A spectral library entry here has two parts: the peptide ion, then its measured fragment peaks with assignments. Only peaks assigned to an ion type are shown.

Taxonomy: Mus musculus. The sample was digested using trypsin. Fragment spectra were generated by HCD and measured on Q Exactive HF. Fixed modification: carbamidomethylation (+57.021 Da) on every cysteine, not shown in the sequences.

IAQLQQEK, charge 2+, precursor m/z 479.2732
m/z=129.103 h=88 ann=y1-H2O+, m/z=130.087 h=34 ann=y1-NH3+, m/z=147.113 h=47 ann=y1+, m/z=157.134 h=100 ann=a2+, m/z=185.129 h=50 ann=b2+
m/z=200.103 h=44 ann=int AQ, m/z=214.155 h=14 ann=int QL-CO, m/z=240.098 h=29 ann=int QE-H2O, m/z=242.150 h=35 ann=int QL, m/z=257.125 h=18 ann=int QQ
m/z=258.109 h=24 ann=int QE, m/z=258.145 h=31 ann=y2-H2O+, m/z=276.156 h=22 ann=y2+, m/z=313.187 h=38 ann=b3+, m/z=370.209 h=36 ann=int QLQ
m/z=378.206 h=17 ann=y6-H2O++, m/z=386.168 h=15 ann=int QQE, m/z=386.204 h=52 ann=y3-H2O+, m/z=387.188 h=64 ann=y3-NH3+, m/z=404.214 h=40 ann=y3+
m/z=514.263 h=38 ann=y4-H2O+, m/z=515.246 h=64 ann=y4-NH3+, m/z=532.273 h=34 ann=y4+, m/z=645.358 h=85 ann=y5+, m/z=755.406 h=23 ann=y6-H2O+
m/z=756.390 h=63 ann=y6-NH3+, m/z=773.416 h=36 ann=y6+, m/z=827.427 h=8 ann=y7-NH3+, m/z=844.454 h=90 ann=y7+
Estimated probability: 99%

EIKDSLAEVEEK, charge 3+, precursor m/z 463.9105
m/z=129.103 h=100 ann=y1-H2O+, m/z=130.087 h=23 ann=y1-NH3+, m/z=147.113 h=34 ann=y1+, m/z=215.139 h=15 ann=a2+, m/z=258.145 h=38 ann=y2-H2O+
m/z=276.156 h=33 ann=y2+, m/z=300.156 h=7 ann=int AEV, m/z=331.161 h=8 ann=int KDS, m/z=340.151 h=5 ann=int EVE-H2O, m/z=353.218 h=6 ann=b3-H2O+
m/z=358.161 h=8 ann=int EVE, m/z=387.188 h=43 ann=y3-H2O+, m/z=405.198 h=17 ann=y3+, m/z=444.246 h=10 ann=int IKDS, m/z=468.246 h=21 ann=b4-H2O+
m/z=504.267 h=38 ann=y4+, m/z=555.278 h=32 ann=b5-H2O+, m/z=573.288 h=10 ann=b5+, m/z=615.299 h=12 ann=y5-H2O+, m/z=633.309 h=22 ann=y5+
m/z=668.362 h=6 ann=b6-H2O+, m/z=704.347 h=27 ann=y6+
Estimated probability: 99%

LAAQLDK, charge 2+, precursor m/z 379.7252
m/z=129.103 h=100 ann=y1-H2O+, m/z=130.087 h=63 ann=y1-NH3+, m/z=147.113 h=98 ann=y1+, m/z=157.134 h=83 ann=a2+, m/z=185.129 h=38 ann=b2+
m/z=244.130 h=15 ann=y2-H2O+, m/z=262.140 h=42 ann=y2+, m/z=271.140 h=30 ann=int AAQ, m/z=357.177 h=11 ann=int QLD, m/z=375.224 h=44 ann=y3+
m/z=485.272 h=9 ann=y4-H2O+, m/z=486.256 h=14 ann=y4-NH3+, m/z=503.283 h=15 ann=y4+, m/z=574.320 h=62 ann=y5+, m/z=645.357 h=59 ann=y6+
Estimated probability: 98%